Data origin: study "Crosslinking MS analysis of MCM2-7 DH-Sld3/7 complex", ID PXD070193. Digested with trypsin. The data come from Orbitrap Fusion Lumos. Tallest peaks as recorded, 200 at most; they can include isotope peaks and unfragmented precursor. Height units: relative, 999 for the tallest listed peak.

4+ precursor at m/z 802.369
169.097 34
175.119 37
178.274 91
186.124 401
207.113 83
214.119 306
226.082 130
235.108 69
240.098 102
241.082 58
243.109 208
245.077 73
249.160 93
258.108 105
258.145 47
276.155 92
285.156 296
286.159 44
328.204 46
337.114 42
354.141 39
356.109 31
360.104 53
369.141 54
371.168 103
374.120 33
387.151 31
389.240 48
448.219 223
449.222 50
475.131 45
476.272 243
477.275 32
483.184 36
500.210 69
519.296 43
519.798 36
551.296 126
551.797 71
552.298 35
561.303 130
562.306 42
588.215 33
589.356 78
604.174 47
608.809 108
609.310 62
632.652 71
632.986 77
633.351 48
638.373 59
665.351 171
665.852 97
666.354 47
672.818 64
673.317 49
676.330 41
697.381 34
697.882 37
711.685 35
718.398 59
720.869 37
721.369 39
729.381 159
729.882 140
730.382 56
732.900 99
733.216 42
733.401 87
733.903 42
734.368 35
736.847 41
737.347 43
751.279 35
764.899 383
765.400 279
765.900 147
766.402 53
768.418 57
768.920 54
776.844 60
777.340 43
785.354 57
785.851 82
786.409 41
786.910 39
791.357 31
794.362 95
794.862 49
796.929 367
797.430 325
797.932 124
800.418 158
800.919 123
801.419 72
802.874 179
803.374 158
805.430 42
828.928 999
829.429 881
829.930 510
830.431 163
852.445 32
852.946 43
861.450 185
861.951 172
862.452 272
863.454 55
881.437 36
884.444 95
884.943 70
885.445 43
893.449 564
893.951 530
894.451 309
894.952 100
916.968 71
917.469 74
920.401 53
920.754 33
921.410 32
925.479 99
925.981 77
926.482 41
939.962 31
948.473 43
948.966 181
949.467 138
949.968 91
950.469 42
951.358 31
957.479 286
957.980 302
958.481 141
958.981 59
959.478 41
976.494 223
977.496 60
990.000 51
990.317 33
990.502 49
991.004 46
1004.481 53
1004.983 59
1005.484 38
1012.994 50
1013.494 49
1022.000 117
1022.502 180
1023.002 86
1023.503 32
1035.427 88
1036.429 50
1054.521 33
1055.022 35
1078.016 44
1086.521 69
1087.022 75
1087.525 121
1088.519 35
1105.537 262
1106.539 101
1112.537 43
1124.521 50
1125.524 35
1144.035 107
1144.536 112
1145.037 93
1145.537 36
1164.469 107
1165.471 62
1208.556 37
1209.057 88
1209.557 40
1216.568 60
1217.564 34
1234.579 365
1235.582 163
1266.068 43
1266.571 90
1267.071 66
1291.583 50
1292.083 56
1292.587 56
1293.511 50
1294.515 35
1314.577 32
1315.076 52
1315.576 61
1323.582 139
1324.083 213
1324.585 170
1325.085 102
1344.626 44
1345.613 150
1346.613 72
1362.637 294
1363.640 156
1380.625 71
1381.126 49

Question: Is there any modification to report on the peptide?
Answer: Affirmative: oxidation on M21.

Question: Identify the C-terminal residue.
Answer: Arginine, i.e. R.

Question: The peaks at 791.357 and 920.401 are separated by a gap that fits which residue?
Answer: Gap: 129.044 | Match: glutamate (E) | Residue mass: 129.043

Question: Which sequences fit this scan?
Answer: {"NVAYIDDEDEEQEGAAQLDEM(+15.99)GLPVQRR": "confident"}

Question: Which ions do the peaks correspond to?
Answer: y1 (175.12), a2 (186.12), int. AY-CO (207.11), b2 (214.12), int. AY (235.11), int. EQ-H2O (240.10), int. DE (245.08), int. EQ (258.11), b3 (285.16), b3 13C (286.16), y5^2 (328.20), int. EDE-H2O (356.11), int. DDE (360.10), int. EEQ-H2O (369.14), int. EDE (374.12), int. EEQ (387.15), b4 (448.22), b4 13C (449.22), int. DDED (475.13), y9-CH4SO^2 (519.30), y9-CH4SO^2 13C (519.80), y9^2 (551.30), y9^2 13C (551.80), y9^2 13C2 (552.30), b5 (561.30), b5 13C (562.31), y10^2 (608.81), y10^2 13C (609.31), y11-CH4SO^2 (633.35), y5-NH3 (638.37), y11^2 (665.35), y11^2 13C (665.85), y11^2 13C2 (666.35), b6 (676.33), y12-CH4SO^2 (697.38), y12-CH4SO^2 13C (697.88), y12-NH3^2 (720.87), y12-NH3^2 13C (721.37), y12^2 (729.38), y12^2 13C (729.88), y12^2 13C2 (730.38), y13-CH4SO^2 (732.90), y13-CH4SO^2 13C (733.40), y13-CH4SO^2 13C2 (733.90), y13^2 (764.90), y13^2 13C (765.40), y13^2 13C2 (765.90), y13^2 13C3 (766.40), y14-CH4SO^2 (768.42), y14-CH4SO^2 13C (768.92), b7 (791.36), y15-CH4SO^2 (796.93), y15-CH4SO^2 13C (797.43), y15-CH4SO^2 13C2 (797.93), y14^2 (800.42), y14^2 13C (800.92), y14^2 13C2 (801.42), y15^2 (828.93), y15^2 13C (829.43), y15^2 13C2 (829.93), y15^2 13C3 (830.43), y16-CH4SO^2 (861.45), y16-CH4SO^2 13C (861.95), y16-CH4SO^2 13C2 (862.45), y16-H2O^2 (884.44), y16-H2O^2 13C (884.94), y16-H2O^2 13C2 (885.45), y16^2 (893.45), y16^2 13C (893.95), y16^2 13C2 (894.45), y16^2 13C3 (894.95), b8 (920.40), b8 13C (921.41), y17-CH4SO^2 (925.48), y17-CH4SO^2 13C (925.98), y17-CH4SO^2 13C2 (926.48), y17-H2O^2 (948.47), y17-NH3^2 (948.97), y17-NH3^2 13C (949.47), y17-NH3^2 13C2 (949.97), y17-NH3^2 13C3 (950.47), y17^2 (957.48), y17^2 13C (957.98), y17^2 13C2 (958.48), y17^2 13C3 (958.98), y18-CH4SO^2 (990.00), y18-CH4SO^2 13C (990.50), y18-CH4SO^2 13C2 (991.00), y18-H2O^2 (1012.99), y18-H2O^2 13C (1013.49), y18^2 (1022.00), y18^2 13C (1022.50), y18^2 13C2 (1023.00), y18^2 13C3 (1023.50), b9 (1035.43), b9 13C (1036.43), y19-CH4SO^2 (1054.52), y19-CH4SO^2 13C (1055.02), y19-NH3^2 (1078.02), y19^2 (1086.52), y19^2 13C (1087.02), y19^2 13C2 (1087.53), y20^2 (1144.04), y20^2 13C (1144.54), y20^2 13C2 (1145.04), y20^2 13C3 (1145.54), b10 (1164.47), b10 13C (1165.47), y21^2 (1208.56), y21^2 13C (1209.06), y21^2 13C2 (1209.56), y22^2 (1266.07), y22^2 13C (1266.57), y22^2 13C2 (1267.07), y23-CH4SO^2 (1291.58), y23-CH4SO^2 13C (1292.08), y23-CH4SO^2 13C2 (1292.59), b11 (1293.51), b11 13C (1294.52), y23-H2O^2 (1314.58), y23-H2O^2 13C (1315.08), y23-H2O^2 13C2 (1315.58), y23^2 (1323.58), y23^2 13C (1324.08), y23^2 13C2 (1324.59), y23^2 13C3 (1325.09)

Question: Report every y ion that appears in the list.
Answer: y1, y5, y9, y10, y11, y12, y13, y14, y15, y16, y17, y18, y19, y20, y21, y22 and y23.

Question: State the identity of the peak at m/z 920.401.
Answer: The peak at m/z 920.401 is b8: the first 8 residues (NVAYIDDE), charge 1+.

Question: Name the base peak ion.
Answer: The m/z 828.928 peak is y15^2, meaning the last 15 residues (GAAQLDEMGLPVQRR), charge 2+.

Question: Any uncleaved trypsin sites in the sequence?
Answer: The chain stayed uncut after R27, which makes 1.